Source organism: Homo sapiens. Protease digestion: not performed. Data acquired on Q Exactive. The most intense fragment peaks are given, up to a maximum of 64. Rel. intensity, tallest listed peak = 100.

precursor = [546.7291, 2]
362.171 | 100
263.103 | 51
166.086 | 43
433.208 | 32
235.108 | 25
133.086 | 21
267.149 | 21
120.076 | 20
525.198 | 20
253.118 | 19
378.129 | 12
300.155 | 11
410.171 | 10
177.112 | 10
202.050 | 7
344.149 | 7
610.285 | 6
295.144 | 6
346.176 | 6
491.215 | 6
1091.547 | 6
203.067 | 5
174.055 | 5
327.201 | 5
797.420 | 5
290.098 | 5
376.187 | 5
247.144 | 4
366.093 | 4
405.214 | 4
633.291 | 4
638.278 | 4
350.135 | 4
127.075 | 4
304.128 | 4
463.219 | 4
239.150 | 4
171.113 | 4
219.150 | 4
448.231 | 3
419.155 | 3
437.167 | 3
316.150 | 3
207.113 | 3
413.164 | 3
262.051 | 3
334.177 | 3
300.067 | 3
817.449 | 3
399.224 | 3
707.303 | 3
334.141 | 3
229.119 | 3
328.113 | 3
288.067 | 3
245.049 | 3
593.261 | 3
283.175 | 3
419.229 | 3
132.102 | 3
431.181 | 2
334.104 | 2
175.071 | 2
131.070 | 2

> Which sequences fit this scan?
FFDDLSDSF 0.99

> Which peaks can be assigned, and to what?
y1	166.086
y2	253.118
b2	295.144
b3	410.171
b4	525.198
b5	638.278
y2-H2O	235.108
y3-H2O	350.135
y4-H2O	437.167
b6-H2O	707.303
a2	267.149
a5	610.285
SDS internal	290.098
DLS internal	316.150
FDD internal	378.129
FDDL internal	491.215

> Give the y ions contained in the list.
y1 and y2.